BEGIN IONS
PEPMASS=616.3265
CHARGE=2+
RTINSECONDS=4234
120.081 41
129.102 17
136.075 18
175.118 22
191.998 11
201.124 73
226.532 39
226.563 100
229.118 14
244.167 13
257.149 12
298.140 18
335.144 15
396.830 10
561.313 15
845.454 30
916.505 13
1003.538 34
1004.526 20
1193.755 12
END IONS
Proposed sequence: DISAGNLLLC(+57.02)R [99%]
Modified residues: carbamidomethylation on C10; Molecular formula: C51H90N16O17S; Error: -0.5 ppm; Matched intensity: 44%; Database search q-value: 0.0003; Protein match: Protein kinase domain-containing protein (FOMPIDRAFT_86274, S8EUX0); Location: 536-546; Measured neutral mass: 1230.638 Da
Fragment assignments: a2 201.124, y9 1003.538, y7 845.454, y1 175.118, b3-H2O 298.140, y2 335.144, y4 561.313, b2 229.118, y8 916.505

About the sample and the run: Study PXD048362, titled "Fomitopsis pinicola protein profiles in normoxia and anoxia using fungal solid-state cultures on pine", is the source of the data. Sample origin: Fomitopsis pinicola. Protease for the digest: trypsin. Tandem mass spectra were obtained on Orbitrap Exploris 480.